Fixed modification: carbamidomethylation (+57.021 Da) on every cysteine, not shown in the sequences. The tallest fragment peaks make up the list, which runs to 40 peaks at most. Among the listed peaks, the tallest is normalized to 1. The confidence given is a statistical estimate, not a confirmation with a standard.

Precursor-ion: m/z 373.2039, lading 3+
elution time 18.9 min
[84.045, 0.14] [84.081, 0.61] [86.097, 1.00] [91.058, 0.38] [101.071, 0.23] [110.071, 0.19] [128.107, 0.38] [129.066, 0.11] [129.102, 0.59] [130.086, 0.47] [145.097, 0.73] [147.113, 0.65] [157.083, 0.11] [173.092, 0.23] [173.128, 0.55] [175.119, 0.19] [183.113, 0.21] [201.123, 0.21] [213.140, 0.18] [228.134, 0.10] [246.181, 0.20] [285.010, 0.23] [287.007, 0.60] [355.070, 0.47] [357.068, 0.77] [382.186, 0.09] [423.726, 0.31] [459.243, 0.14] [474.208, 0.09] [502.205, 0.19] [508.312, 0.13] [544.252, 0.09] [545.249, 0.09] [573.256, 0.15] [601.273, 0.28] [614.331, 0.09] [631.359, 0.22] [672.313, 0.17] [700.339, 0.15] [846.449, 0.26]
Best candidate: VTAGGSHYVVK (confident)
Modifications: none; Elemental formula: C50H80N14O15; Mass error: -2.6 ppm; Matched intensity: 38%; Cleavages seen: 6 of 10; Organism: Dreissena polymorpha; Precursor neutral mass: 1116.590 Da
Labelled peaks: 147.113 [y1]; 246.181 [y2]; 173.128 [y3²⁺]; 508.312 [y4]; 846.449 [y8]; 423.726 [y8²⁺]; 459.243 [y9²⁺]; 201.123 [b2]; 129.102 [y1-H2O]; 130.086 [y1-NH3]; 183.113 [b2-H2O]; 84.081 [Imm-K-NH3]; 110.071 [Imm-H]

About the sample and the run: The sample comes from Dreissena polymorpha. The enzyme used for digestion was trypsin. For these measurements the instrument was Q Exactive HF.